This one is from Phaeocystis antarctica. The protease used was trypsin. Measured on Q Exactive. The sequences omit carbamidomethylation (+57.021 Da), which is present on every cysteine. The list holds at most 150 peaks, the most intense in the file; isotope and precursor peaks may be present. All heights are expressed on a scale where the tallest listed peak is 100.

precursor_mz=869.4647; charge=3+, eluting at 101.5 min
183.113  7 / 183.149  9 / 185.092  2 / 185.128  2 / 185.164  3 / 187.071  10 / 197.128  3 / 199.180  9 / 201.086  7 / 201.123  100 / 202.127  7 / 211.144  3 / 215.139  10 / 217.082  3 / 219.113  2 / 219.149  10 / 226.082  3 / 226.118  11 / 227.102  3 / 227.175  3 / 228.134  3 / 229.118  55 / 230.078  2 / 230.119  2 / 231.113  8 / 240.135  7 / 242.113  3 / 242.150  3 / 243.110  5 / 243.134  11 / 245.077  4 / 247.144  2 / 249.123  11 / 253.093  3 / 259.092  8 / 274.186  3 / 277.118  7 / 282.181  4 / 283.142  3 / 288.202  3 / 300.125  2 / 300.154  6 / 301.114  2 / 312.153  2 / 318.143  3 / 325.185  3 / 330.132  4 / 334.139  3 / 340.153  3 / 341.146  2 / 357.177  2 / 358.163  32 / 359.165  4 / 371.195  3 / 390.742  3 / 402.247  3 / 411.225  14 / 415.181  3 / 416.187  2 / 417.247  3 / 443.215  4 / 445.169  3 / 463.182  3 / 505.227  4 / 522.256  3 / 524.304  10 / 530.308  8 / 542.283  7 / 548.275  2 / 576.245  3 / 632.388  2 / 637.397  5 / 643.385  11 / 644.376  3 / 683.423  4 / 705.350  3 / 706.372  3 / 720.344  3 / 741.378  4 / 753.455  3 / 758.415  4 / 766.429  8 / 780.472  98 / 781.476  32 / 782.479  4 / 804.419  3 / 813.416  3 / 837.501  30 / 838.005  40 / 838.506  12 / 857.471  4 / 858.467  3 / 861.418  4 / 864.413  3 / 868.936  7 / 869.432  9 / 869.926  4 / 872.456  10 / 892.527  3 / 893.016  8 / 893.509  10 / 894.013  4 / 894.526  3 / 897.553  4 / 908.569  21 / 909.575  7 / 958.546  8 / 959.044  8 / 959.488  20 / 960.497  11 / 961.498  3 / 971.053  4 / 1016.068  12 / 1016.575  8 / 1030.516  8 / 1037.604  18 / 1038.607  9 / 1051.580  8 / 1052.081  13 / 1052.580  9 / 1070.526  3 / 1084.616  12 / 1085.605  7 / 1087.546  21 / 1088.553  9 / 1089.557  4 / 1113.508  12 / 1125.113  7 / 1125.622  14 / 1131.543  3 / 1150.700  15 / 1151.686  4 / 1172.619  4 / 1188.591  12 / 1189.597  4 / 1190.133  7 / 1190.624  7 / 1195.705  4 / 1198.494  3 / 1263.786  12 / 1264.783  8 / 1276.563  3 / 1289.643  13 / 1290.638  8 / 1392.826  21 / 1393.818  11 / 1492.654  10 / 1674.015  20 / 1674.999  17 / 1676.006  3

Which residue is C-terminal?
R (arginine).

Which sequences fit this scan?
DIEFADNQPAIELLEKPPQGILR
Confidence: 0.99

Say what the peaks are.
288.20 y2 +LR, 683.42 y6, 780.47 y7 +P, 390.74 y7++, 908.57 y8 +K, 1037.60 y9 +E, 1150.70 y10 +L, 1263.79 y11 +L, 632.39 y11++, 1392.83 y12 +E, 753.46 y13++ +I, 1674.02 y15 +PA, 837.50 y15++, 958.55 y17++ +NQ, 1016.07 y18++ +D, 1051.58 y19++ +A, 1125.11 y20++ +F, 229.12 b2 +DI, 358.16 b3 +E, 505.23 b4 +F, 892.53 y16-H2O++, 893.02 y16-NH3++, 340.15 b3-H2O, 201.12 a2, 185.13 int AI, 187.07 int AD, 199.18 int LL-CO, 215.14 int IE-CO, 219.11 int FA, 226.12 int QP, 227.18 int LL, 230.08 int DN, 243.11 int NQ, 243.13 int IE, 249.12 int EF-CO, 277.12 int EF, 282.18 int PAI, 283.14 int PQG, 301.11 int ADN, 334.14 int FAD, 411.23 int PAIE, 463.18 int EFAD, 524.30 int PAIEL, 637.40 int PAIELL, 202.13 a2 13C, 230.12 b2 13C, 359.17 b3 13C, 781.48 y7 13C, 782.48 y7 13C2, 838.01 y15++ 13C, 838.51 y15++ 13C2, 909.58 y8 13C, 959.04 y17++ 13C, 1016.58 y18++ 13C, 1038.61 y9 13C, 1052.08 y19++ 13C, 1052.58 y19++ 13C2, 1125.62 y20++ 13C, 1264.78 y11 13C, 1393.82 y12 13C